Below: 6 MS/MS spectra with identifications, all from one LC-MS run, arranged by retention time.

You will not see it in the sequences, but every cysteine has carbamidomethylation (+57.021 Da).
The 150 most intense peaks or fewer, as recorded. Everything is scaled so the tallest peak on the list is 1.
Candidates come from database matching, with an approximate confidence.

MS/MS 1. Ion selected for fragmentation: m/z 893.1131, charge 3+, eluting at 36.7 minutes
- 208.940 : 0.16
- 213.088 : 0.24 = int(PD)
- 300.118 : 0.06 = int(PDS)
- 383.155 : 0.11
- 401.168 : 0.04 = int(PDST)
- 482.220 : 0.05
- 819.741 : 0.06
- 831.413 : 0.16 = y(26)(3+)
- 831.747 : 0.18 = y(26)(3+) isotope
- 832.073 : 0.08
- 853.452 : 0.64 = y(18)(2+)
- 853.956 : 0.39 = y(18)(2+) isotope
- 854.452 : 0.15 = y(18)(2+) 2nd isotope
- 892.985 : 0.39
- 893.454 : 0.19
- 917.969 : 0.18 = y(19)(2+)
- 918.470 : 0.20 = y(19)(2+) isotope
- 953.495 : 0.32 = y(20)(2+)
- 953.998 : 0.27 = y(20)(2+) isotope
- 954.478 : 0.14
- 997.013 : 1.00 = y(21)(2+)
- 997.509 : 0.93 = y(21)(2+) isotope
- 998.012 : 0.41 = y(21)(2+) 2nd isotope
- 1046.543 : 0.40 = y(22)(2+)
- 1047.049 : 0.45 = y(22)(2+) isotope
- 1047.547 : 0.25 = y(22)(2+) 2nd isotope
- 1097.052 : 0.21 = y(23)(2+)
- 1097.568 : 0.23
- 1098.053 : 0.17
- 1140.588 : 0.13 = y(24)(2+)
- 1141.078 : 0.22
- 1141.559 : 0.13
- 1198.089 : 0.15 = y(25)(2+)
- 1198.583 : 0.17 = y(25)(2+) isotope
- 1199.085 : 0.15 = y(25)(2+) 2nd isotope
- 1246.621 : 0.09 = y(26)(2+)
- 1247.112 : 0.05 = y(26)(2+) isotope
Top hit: GGAPDSTVSAEPAEAGAGREPATVGGLPR
Reliability: good, 90%
Other possibilities: n/a
Formula: C111H181N35O42; Theoretical neutral mass: 2676.3103 Da; Precursor mass error: +2.7 ppm; Cleavages seen: 9 of 28

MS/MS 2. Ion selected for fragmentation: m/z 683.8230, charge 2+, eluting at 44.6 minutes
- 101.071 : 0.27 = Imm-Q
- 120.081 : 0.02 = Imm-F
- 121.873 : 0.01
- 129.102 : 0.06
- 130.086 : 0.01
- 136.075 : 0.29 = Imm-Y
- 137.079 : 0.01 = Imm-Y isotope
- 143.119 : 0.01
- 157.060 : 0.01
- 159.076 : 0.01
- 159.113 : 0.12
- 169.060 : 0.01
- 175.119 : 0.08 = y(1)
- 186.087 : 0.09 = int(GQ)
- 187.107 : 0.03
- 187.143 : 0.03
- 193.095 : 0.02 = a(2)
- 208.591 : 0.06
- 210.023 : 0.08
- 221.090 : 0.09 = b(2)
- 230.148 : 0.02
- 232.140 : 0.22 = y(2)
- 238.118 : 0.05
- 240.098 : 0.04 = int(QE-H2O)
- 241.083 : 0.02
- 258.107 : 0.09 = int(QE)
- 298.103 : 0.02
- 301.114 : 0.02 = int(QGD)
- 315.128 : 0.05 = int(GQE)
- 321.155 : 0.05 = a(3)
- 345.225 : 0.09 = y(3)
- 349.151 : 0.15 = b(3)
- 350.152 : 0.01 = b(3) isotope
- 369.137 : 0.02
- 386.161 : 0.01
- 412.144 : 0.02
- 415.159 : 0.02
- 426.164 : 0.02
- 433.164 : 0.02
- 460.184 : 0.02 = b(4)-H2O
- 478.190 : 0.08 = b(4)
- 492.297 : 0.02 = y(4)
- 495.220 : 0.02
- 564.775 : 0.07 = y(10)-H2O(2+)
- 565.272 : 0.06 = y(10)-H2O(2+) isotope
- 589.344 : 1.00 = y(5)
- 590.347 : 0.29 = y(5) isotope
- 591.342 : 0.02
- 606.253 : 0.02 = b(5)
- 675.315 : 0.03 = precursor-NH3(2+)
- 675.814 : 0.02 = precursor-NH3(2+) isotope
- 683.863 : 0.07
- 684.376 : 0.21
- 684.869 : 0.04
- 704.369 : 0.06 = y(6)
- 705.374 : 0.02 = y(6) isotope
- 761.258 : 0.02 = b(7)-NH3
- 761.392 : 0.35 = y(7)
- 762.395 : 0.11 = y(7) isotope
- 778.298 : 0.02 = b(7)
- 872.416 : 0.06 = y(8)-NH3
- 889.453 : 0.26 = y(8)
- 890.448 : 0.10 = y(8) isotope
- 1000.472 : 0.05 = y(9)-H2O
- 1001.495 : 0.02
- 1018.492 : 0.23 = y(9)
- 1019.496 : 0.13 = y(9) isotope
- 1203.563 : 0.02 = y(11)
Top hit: YGQEQGDPFLGR
Reliability: firm, 99%
Other possibilities: n/a
Formula: C60H87N17O20; Theoretical neutral mass: 1365.6313 Da; Precursor mass error: +0.1 ppm; Cleavages seen: 11 of 11

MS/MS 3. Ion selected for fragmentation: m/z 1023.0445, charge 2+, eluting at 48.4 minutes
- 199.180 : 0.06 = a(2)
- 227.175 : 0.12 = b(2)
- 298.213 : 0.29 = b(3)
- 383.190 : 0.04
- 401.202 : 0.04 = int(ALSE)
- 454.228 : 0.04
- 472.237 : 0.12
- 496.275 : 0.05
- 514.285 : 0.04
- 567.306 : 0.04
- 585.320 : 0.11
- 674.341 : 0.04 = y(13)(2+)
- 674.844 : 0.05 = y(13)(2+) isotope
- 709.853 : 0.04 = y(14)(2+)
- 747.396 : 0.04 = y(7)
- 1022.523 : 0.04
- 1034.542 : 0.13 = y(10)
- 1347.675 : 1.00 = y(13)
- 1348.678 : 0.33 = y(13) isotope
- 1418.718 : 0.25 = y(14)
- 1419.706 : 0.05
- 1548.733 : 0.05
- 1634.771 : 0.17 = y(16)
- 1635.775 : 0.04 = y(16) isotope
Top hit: LIALSEAPSESSLTSEIAAR
Reliability: good, 90%
Other possibilities: n/a
Formula: C87H149N23O33; Theoretical neutral mass: 2044.0688 Da; Precursor mass error: +2.8 ppm; Cleavages seen: 7 of 19

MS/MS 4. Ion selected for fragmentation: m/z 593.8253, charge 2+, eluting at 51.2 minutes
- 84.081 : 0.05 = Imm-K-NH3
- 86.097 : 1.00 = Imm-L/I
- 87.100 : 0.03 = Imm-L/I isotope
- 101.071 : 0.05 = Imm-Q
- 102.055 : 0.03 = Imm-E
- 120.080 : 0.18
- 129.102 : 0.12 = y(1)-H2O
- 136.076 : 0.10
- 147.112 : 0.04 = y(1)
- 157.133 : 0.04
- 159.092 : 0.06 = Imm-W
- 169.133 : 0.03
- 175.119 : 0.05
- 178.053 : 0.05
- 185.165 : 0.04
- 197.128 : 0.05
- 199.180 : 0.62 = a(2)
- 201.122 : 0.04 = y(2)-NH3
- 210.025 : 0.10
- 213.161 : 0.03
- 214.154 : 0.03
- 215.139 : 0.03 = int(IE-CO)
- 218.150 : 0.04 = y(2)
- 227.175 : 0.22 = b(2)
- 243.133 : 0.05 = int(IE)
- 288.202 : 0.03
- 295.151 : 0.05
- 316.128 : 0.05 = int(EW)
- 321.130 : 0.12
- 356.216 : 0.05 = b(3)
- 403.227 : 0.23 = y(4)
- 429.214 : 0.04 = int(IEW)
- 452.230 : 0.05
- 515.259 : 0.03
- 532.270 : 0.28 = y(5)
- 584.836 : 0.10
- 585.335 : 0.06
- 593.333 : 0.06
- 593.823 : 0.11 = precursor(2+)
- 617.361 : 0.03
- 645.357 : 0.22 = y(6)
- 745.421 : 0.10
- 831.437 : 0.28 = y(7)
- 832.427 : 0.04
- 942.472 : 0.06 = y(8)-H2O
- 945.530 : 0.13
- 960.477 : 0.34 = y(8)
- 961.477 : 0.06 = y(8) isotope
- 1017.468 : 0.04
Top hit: LIEWIEGQAK
Reliability: firm, 99%
Other possibilities: n/a
Formula: C55H87N13O16; Theoretical neutral mass: 1185.6394 Da; Precursor mass error: -2.8 ppm; Cleavages seen: 7 of 9

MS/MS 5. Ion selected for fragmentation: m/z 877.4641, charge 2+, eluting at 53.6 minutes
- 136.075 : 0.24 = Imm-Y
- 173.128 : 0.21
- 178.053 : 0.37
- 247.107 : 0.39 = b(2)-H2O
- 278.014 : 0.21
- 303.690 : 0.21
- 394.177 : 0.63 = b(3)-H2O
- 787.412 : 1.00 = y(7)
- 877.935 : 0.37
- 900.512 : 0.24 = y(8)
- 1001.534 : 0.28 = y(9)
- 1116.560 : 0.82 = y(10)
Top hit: YTFLLDTLPEAETLK
Reliability: good, 90%
Other possibilities: n/a
Formula: C82H128N16O26; Theoretical neutral mass: 1752.9186 Da; Precursor mass error: -2.8 ppm; Cleavages seen: 4 of 14

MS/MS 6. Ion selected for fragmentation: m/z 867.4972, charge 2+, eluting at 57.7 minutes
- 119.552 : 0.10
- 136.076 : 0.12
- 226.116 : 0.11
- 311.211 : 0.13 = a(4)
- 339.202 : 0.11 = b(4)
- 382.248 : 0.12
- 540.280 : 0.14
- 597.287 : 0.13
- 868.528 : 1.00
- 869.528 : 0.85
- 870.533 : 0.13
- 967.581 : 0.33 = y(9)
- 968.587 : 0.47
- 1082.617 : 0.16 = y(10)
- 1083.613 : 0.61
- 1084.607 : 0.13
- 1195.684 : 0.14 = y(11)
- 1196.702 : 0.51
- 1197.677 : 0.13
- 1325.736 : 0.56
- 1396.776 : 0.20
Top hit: LGPAAELDVPALLDALR
Reliability: good, 90%
Other possibilities: n/a
Formula: C78H132N20O24; Theoretical neutral mass: 1732.9723 Da; Precursor mass error: +4.3 ppm; Cleavages seen: 4 of 16

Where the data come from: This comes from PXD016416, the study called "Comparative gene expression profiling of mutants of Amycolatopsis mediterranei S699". This sample is of Amycolatopsis mediterranei S699 origin. Cells lysed in SDS/DTT buffer with heat-freeze cycles and bead beating, acetone/TCA precipitation, trypsin digestion (in-solution or in-gel), nanoLC C18 reversed-phase with data-dependent MS/MS on an Orbitrap. Recorded for this sample: material: cells. Digestion was done with trypsin. Tandem mass spectra were obtained on Q Exactive.